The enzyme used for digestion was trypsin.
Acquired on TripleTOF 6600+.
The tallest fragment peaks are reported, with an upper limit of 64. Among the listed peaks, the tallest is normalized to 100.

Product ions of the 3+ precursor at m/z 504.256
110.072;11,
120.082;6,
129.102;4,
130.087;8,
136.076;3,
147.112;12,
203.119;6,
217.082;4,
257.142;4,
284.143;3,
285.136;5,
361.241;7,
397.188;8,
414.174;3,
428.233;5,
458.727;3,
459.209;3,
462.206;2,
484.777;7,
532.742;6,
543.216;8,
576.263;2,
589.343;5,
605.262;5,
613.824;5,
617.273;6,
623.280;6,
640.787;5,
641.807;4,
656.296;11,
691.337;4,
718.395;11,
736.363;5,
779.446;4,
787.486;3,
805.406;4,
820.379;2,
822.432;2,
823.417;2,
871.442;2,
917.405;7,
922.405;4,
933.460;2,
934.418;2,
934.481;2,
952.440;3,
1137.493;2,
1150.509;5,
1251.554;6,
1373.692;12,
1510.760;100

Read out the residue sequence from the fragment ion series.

Precursor (3+) at m/z 504.256: neutral mass 1509.746 Da.

y ions in order from the C-terminus, measured from water plus a proton (19.018):
y1 147.112: +128.094 = K
y3 361.241: +214.129 = a gap that fits L/I + T (order open)
y(n) 718.395: +357.154 = an unresolved gap
y(n) 1373.692: +655.297 = an unresolved gap
The whole peptide (MH+) lies 137.06 above the last y ion, matching H

The b series goes from the N-terminus, and its starting value is a proton (1.007):
b2 285.136: +284.129 = a gap that fits F + H (order open)
b3 414.174: +129.038 = E
b4 543.216: +129.042 = E
b5 656.296: +113.080 = L/I
b7 922.405: +266.109 = a gap that fits E + H (order open)
b9 1150.509: +228.104 = a gap that fits D + L/I, or E + V, or M + P, or N + N (order open)
b10 1251.554: +101.045 = T
Whole peptide (MH+, less water) minus the last b ion: 241.19 = a gap that fits K + L/I (order open)

From b 285.136, y 1373.692 and the neutral mass: 147.07 = F
From b 656.296, y 718.395 and the neutral mass: 137.07 = H
From b 922.405, y 718.395 and the neutral mass: 129.04 = E
From b 1251.554, y 147.112 and the neutral mass: 113.09 = L/I

Partial sequence: HFEELHE<228.104>TLK. Leu and Ile weigh the same, so both are written L.

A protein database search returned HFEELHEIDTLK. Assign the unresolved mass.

ID weighs 228.111, for the gap of 228.104.
Its calculated mass is 1509.746 Da, and the precursor gives 1509.746.

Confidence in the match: very strong, 99%
Fragment ions:
110.07 imm. H
120.08 imm. F
129.10 y1-H2O
130.09 y1-NH3
147.11 y1
217.08 int. DT
257.14 a2
285.14 b2
361.24 y3
397.19 b6++
414.17 b3
428.23 y7++
459.21 int. EIDT
484.78 y8++
543.22 b4
613.82 y10++
617.27 b10-H2O++
656.30 b5
718.40 y6
922.41 b7
1150.51 b9
1251.55 b10
1373.69 y11